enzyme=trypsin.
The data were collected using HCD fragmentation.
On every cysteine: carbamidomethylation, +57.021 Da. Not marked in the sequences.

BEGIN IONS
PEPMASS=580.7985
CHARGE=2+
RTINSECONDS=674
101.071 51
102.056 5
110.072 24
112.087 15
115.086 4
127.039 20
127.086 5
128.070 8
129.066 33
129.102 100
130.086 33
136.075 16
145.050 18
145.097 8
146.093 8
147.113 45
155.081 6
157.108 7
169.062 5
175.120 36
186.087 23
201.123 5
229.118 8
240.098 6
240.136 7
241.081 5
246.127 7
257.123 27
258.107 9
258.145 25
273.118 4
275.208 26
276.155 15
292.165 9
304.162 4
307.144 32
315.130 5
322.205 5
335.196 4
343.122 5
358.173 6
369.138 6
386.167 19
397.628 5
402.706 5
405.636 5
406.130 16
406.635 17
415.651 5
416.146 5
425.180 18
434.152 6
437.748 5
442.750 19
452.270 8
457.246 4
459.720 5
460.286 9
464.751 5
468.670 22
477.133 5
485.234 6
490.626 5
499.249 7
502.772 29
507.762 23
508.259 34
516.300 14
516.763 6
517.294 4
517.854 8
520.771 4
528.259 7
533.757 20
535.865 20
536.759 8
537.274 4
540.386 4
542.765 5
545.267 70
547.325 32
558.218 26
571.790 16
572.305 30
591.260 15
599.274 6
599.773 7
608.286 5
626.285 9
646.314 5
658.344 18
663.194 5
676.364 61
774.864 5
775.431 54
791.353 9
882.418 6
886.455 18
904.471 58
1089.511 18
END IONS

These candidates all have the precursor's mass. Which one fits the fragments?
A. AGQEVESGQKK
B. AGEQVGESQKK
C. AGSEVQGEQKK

Answer: A

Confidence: confident
Peak annotations:
147.113: y1
275.208: y2
460.286: y4
547.325: y5
676.364: y6
775.431: y7
904.471: y8
516.763: y9++
129.066: b2
257.123: b3
386.167: b4
485.234: b5
129.102: y1-H2O
130.086: y1-NH3
658.344: y6-H2O
886.455: y8-H2O
507.762: y9-H2O++
508.259: y9-NH3++
536.759: y10-NH3++
240.098: b3-NH3
369.138: b4-NH3
101.071: a2
358.173: a4
571.790: prec-H2O++
273.118: internal-SGQ
315.130: internal-GQE
102.056: imm E